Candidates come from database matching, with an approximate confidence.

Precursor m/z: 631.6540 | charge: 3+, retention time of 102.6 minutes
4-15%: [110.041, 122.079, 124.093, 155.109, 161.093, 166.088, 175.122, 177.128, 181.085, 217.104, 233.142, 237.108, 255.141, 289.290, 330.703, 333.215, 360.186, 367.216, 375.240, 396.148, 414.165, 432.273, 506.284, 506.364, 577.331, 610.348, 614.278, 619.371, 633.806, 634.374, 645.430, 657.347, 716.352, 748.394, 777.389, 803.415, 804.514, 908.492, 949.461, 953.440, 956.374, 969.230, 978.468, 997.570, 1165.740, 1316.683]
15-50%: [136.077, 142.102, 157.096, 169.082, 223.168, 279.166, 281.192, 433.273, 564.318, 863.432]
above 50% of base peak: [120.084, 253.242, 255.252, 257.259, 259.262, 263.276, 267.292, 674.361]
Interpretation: (+304.21)-QMPSDNLEPAFSPR
Estimated confidence: 0.99
Other candidates: -
Mods: a TMTpro tag on the N-terminus; Elemental formula: C76[13C]7H130N20[15N]2O26S; Calculated monoisotopic mass: 1891.9423 Da; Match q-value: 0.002; Precursor neutral mass: 1891.940 Da
Ion assignments:
ion	m/z
y1	175.12
y4	506.28
y6	674.36
y7	803.42
b1	433.27
b2	564.32
b4	748.39
b5	863.43
b9	1316.68
y2-NH3	255.14
y6-NH3	657.35
Imm-F	120.08

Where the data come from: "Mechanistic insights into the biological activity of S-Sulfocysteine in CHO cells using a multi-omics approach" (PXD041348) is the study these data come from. The sample was obtained from Cricetulus griseus. Recorded for this sample: run type: fraction series; strain: CHO-K1 GS; material: cells; extract: tryptic peptides, high pH reversed-phase fraction; fraction: fraction 2. Proteins were subjected to digestion with trypsin. Measurements were performed with timsTOF Pro as the instrument.